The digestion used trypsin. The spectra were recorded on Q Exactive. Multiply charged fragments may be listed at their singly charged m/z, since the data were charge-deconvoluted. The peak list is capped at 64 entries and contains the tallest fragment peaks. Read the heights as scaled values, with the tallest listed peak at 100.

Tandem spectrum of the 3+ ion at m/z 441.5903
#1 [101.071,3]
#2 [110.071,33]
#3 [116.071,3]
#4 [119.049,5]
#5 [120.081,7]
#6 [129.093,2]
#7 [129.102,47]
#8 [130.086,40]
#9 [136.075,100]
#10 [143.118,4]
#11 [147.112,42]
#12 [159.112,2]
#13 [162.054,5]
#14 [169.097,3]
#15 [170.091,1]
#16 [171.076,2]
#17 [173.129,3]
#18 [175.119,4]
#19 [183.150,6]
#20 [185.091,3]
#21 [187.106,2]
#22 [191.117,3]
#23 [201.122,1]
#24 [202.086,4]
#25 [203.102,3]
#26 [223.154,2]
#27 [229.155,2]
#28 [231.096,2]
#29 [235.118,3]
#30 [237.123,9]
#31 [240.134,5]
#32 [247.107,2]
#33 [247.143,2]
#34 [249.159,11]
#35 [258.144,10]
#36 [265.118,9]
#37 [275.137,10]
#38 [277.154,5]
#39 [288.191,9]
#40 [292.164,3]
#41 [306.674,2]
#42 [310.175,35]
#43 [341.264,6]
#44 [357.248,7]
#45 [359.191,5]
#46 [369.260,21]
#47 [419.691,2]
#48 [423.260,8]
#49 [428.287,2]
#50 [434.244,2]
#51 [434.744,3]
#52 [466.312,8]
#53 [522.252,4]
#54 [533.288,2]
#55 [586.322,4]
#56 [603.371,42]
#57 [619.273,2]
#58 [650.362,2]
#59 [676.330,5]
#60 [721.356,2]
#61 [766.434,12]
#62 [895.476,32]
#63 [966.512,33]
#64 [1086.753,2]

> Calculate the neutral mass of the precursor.
The expression (m/z − 1.00728) × 3 evaluates to 1321.749 Da.

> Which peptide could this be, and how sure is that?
{"RLVPHYEAPIK": 0.99}

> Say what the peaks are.
110.071,imm H
129.102,y1-H2O
130.086,y1-NH3
136.075,imm Y
147.112,y1
169.097,int. AP
235.118,int. PH
341.264,a3
357.248,y3
369.260,b3
428.287,y4
466.312,b4
603.371,b5
766.434,b6
895.476,b7
966.512,b8

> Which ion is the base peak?
At m/z 136.075: imm Y, corresponding to the immonium ion of tyrosine.

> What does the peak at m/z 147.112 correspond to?
At m/z 147.112: y1, corresponding to the last residue (K), charge 1+.